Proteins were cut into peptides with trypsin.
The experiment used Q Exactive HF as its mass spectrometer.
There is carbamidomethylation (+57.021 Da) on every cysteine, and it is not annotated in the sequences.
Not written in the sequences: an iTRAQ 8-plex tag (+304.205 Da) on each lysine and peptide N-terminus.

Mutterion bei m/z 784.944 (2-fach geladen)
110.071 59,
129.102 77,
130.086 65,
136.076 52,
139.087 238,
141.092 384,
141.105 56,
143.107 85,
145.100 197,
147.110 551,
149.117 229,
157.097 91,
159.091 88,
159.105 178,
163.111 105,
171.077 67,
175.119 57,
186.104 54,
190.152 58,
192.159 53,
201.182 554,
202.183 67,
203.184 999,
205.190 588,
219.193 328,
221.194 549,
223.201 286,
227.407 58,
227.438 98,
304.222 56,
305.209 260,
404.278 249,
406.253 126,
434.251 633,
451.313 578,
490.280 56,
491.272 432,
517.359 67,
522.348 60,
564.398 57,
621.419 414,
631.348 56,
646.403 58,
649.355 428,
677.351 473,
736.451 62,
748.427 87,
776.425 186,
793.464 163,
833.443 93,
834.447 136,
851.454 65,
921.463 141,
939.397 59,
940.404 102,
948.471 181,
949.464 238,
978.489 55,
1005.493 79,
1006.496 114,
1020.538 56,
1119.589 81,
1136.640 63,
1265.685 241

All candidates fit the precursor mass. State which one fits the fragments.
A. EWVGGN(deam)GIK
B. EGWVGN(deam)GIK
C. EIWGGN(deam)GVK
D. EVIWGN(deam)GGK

B fits best.

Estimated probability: 0.99
Fragment annotation: 159.091 imm. W, 305.209 tag ion, 406.253 a(1), 434.251 b(1), 451.313 y(1), 491.272 b(2), 564.398 y(2), 621.419 y(3), 649.355 a(3), 677.351 b(3), 736.451 y(4), 748.427 a(4), 776.425 b(4), 793.464 y(5), 833.443 b(5), 948.471 b(6), 1005.493 b(7)